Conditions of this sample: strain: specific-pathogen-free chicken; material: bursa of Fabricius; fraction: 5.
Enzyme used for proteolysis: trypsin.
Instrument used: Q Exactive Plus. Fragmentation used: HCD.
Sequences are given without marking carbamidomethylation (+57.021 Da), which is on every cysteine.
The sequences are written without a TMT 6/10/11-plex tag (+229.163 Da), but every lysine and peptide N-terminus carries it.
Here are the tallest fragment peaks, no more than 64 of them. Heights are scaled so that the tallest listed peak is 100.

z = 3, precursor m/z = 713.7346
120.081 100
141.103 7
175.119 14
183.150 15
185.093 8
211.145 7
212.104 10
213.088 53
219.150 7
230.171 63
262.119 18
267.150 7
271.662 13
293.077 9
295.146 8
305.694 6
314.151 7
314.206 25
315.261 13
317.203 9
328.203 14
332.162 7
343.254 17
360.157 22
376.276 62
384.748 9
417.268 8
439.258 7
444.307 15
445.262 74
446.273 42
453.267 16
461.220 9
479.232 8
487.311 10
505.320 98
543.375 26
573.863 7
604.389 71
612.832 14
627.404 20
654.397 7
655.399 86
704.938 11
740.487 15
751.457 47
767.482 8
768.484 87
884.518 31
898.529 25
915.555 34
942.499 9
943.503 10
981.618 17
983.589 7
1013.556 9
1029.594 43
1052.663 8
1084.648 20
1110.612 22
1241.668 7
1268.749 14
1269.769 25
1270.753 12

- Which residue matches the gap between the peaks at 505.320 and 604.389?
  The separation is 99.069, consistent with valine (V) at residue mass 99.068.

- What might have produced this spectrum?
  SQPIIFNPDFFVEK (99%)

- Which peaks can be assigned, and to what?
  imm(F) (120.081), y(2)+ (505.320), b(5)+ (768.484), b(4)+ (655.399), b(2)+ (445.262), y(3)+ (604.389), intact tag (230.171), y(1)+ (376.276), internal PD (213.088), y(4)+ (751.457), b(7)+ (1029.594), b(6)+ (915.555), y(5)+ (898.529), internal PDF (360.157), y(7)+ (1110.612), a(4)+ (627.404), internal FN (262.119), a(5)+ (740.487), internal PI-CO (183.150), y(8)++ (612.832), y(2)-H2O+ (487.311), internal NP (212.104), y(6)+ (1013.556), b(1)+ (317.203), internal FF (295.146), internal PD-CO (185.093), a(2)+ (417.268), b(9)+ (1241.668), internal PI (211.145), internal FF-CO (267.150)

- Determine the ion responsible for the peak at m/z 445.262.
  m/z 445.262 is due to b(2)+, that is, the first 2 residues (SQ), charge 1+.

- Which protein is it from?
  Rho GTPase-activating protein 19 (ARHGAP19, Q5F3G0), residues 31 to 44.

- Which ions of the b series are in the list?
  b1, b2, b4, b5, b6, b7 and b9.

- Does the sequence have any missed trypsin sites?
  The peptide contains none.